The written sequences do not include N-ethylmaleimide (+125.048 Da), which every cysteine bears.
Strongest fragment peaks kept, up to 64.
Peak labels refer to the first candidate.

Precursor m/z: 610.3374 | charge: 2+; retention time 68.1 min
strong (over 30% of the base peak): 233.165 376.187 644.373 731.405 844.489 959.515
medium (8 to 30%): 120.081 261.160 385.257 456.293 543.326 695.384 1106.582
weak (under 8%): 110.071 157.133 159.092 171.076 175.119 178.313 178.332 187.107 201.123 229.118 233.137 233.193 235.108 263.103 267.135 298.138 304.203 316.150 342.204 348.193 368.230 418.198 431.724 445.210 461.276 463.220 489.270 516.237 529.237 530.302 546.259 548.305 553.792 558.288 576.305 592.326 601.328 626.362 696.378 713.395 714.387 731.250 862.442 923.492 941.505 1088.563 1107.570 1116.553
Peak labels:
Imm-F 120.081
y1 175.119
LS internal 201.123
DL internal 229.118
a2 233.165
FD-CO internal 235.108
b2 261.160
FD internal 263.103
DLS-H2O internal 298.138
DLS internal 316.150
a3 348.193
y3-NH3 368.230
b3 376.187
y3 385.257
y4 456.293
a4 461.276
FDLS internal 463.220
b4 489.270
y5 543.326
a5 548.305
y10++ 553.792
b5-H2O 558.288
b5 576.305
precursor-H2O++ 601.328
y6-H2O 626.362
y6 644.373
y7-H2O 713.395
y7 731.405
y8 844.489
y9-H2O 941.505
y9 959.515
y10 1106.582
Sequence: LFDLSTSAPLR (secure, 99%)
Elemental formula: C55H90N14O17; Error: -0.5 ppm; Bonds covered: 9 of 10; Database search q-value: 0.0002

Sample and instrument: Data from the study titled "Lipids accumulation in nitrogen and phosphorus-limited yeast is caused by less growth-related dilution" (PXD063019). The study's record names Yarrowia lipolytica and Rhodotorula toruloides. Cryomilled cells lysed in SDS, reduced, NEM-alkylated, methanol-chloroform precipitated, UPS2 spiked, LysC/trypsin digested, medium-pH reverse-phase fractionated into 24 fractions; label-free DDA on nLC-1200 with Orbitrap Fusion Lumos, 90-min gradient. The sample: strain: IFO0880; material: cells; method: label-free data-dependent acquisition, Orbitrap Fusion Lumos. Digestion: trypsin. Fragmentation | HCD.